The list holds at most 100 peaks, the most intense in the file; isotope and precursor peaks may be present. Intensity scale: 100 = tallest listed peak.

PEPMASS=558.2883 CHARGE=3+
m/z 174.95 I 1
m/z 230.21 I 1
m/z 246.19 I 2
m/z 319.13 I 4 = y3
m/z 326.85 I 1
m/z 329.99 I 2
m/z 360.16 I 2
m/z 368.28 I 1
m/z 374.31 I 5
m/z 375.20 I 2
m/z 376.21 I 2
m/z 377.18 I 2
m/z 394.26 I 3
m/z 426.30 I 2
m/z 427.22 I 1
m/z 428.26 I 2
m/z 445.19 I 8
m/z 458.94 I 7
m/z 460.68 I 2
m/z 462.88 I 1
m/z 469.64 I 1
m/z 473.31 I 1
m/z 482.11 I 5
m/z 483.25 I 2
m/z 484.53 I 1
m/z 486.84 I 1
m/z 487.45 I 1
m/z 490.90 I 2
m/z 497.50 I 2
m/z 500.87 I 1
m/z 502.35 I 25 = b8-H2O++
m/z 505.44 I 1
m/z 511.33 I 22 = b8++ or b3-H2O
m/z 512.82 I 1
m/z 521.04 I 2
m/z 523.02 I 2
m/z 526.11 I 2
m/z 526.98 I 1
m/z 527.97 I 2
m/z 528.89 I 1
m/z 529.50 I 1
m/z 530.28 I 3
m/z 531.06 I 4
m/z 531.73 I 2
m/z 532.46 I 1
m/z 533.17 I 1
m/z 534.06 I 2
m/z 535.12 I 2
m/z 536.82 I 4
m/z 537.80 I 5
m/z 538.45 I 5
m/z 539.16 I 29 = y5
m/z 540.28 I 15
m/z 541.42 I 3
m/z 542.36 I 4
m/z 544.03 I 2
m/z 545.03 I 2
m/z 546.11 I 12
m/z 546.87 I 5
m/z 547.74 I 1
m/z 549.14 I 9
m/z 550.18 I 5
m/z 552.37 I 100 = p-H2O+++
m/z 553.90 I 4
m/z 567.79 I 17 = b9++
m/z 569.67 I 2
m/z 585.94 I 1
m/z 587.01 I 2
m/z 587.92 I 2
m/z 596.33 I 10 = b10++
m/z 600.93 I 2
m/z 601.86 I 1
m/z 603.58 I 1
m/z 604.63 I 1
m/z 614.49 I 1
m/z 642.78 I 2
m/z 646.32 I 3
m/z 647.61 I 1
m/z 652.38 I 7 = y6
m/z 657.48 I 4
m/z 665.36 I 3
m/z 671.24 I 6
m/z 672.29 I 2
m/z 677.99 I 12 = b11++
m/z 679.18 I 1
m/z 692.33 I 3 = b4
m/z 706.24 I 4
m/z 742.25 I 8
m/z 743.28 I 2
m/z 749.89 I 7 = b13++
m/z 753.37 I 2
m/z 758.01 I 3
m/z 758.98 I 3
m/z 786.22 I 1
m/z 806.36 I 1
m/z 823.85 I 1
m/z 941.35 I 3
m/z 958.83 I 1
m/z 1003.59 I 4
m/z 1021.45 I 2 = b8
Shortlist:
1. (tmt)-VAEYGGNTLGYGSR 0.99
Elemental formula: C70[13C]4H114N19[15N]O24; Calculated mass: 1671.8419 Da; Mass error: +0.7 ppm; Share of listed intensity explained: 50%; Backbone bonds with an ion: 6 of 13; Neutral mass: 1671.843 Da; Order not shown by the fragments: V1-Y4, G5-T8, G12-S13

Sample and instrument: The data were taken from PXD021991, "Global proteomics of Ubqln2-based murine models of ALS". The study covers Homo sapiens and Mus musculus. Recorded for this sample: material: hippocampus; tmt channels: Ubqln2 knockout and wild type littermates mixed; method: TMT10-plex SPS-MS3, Orbitrap Fusion; fraction: 4. Protease used: trypsin. Fragmentation technique: CID. Fragment tolerance: 0.5 m/z.